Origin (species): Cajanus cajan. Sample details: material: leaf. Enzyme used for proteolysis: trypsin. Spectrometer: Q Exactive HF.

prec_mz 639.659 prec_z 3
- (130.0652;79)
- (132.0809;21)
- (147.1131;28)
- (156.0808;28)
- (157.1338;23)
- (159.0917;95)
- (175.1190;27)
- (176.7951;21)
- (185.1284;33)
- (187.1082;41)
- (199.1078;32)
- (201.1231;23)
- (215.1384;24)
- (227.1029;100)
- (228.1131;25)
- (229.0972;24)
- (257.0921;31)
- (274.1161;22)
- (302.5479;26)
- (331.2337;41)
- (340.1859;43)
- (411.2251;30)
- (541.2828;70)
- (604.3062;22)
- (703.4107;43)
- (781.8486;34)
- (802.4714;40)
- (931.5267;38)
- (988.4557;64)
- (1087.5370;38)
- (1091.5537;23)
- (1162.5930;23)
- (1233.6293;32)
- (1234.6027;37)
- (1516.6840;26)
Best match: WSPELAAAC[Carbamidomethyl]EVWKEIK
Probability: 99%
Competing matches: nothing close
Formula: C88H133N21O25S; Calculated mass: 1915.9502 Da; Bonds covered: 8 of 15; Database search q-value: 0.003; From protein: Ribulose bisphosphate carboxylase large chain (KK1_042094, A0A151R2K4); Taxon: Cajanus cajan; Measured neutral mass: 1915.955 Da
Marked peaks:
147.1131 → y1
159.0917 → imm(W)
274.1161 → b2
340.1859 → PEL internal
411.2251 → PELA internal
703.4107 → y5
802.4714 → y6
931.5267 → y7
1091.5537 → y8
1162.5930 → y9
1233.6293 → y10